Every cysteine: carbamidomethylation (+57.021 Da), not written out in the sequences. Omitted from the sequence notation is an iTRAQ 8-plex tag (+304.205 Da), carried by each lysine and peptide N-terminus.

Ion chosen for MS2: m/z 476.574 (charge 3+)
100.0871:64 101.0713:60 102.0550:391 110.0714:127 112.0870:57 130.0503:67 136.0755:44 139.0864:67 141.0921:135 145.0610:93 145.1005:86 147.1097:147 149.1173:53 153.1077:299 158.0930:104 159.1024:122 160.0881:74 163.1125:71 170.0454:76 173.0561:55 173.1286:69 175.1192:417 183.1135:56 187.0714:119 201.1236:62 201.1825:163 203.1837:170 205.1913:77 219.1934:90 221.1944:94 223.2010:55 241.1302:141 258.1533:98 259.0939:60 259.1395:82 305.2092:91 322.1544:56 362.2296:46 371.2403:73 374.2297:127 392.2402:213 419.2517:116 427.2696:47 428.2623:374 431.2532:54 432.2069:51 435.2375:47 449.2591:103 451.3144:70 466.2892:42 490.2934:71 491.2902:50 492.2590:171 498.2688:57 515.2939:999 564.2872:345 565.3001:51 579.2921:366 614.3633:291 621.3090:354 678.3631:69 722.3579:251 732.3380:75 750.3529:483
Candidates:
- SGDGEVSGLM(ox)R (99%)
Modifications: oxidation on M10 | Elemental formula: C50[13C]7H98N17[15N]O22S | Calculated mass: 1426.7029 Da | Explained intensity: 60% | Bonds covered: 10 of 10 | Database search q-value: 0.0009 | Precursor neutral mass: 1426.700 Da | Stretches of unproven order: none
Identified fragments:
100.0871 64 n/a
101.0713 60 n/a
102.0550 391 imm(E)
110.0714 127 n/a
112.0870 57 imm(R-17)
130.0503 67 n/a
136.0755 44 n/a
139.0864 67 n/a
141.0921 135 n/a
145.0610 93 n/a
145.1005 86 n/a
147.1097 147 n/a
149.1173 53 n/a
153.1077 299 n/a
158.0930 104 y1-17
159.1024 122 n/a
160.0881 74 n/a
163.1125 71 n/a
170.0454 76 n/a
173.0561 55 n/a
173.1286 69 n/a
175.1192 417 y1
183.1135 56 n/a
187.0714 119 n/a
201.1236 62 n/a
201.1825 163 n/a
203.1837 170 n/a
205.1913 77 n/a
219.1934 90 n/a
221.1944 94 n/a
223.2010 55 n/a
241.1302 141 n/a
258.1533 98 y2-64
259.0939 60 n/a
259.1395 82 n/a
305.2092 91 tag ion
322.1544 56 y2
362.2296 46 n/a
371.2403 73 y3-64
374.2297 127 n/a
392.2402 213 b1
419.2517 116 n/a
427.2696 47 n/a
428.2623 374 y4-64
431.2532 54 b2-18
432.2069 51 n/a
435.2375 47 y3
449.2591 103 b2
451.3144 70 n/a
466.2892 42 n/a
490.2934 71 n/a
491.2902 50 n/a
492.2590 171 y4
498.2688 57 n/a
515.2939 999 y5-64
564.2872 345 b3
565.3001 51 n/a
579.2921 366 y5
614.3633 291 y6-64
621.3090 354 b4
678.3631 69 y6
722.3579 251 a5
732.3380 75 b5-18
750.3529 483 b5

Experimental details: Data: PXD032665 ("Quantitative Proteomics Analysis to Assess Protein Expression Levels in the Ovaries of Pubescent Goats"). The sample analysed here came from Capra hircus. Conditions of this sample: strain: Anhui white goat; material: ovary; itraq mix: prepubertal and pubertal ovaries. The enzyme used for digestion was trypsin. Which instrument? Q Exactive HF.